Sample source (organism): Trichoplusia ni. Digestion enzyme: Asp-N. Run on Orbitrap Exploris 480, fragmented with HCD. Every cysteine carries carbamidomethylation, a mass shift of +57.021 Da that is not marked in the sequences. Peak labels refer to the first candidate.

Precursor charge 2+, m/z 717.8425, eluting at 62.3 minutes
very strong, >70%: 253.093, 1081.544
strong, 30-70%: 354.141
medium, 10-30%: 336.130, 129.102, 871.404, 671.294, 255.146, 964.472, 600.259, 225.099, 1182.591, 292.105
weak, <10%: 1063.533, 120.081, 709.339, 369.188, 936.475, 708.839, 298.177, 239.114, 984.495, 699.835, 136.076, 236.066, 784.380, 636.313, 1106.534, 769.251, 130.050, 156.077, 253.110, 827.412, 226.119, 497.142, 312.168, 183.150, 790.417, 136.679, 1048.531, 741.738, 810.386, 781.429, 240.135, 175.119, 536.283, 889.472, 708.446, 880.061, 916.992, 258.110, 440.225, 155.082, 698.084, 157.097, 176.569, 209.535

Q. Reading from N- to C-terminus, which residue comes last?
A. V, that is, valine.

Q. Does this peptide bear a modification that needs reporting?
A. Nope.

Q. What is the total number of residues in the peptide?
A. A total of 14 residues.

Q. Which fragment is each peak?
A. a2+ 225.099, int(HT) 239.114, b2+ 253.093, y2+ 255.146, int(PLS) 298.177, y3+ 312.168, b3-H2O+ 336.130, b3+ 354.141, y4+ 369.188, y5+ 440.225, y6+ 600.259, y7+ 671.294, parent-H2O++ 708.839, parent-H2O++ 13C 709.339, y8+ 784.380, y9+ 871.404, y10+ 984.495, y11-H2O+ 1063.533, y11+ 1081.544, y12+ 1182.591

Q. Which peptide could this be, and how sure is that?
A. DHTPLSLACAGGHV
How sure: confident

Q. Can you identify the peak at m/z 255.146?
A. The signal at m/z 255.146 corresponds to y2+, namely the last 2 residues (HV), charge 1+.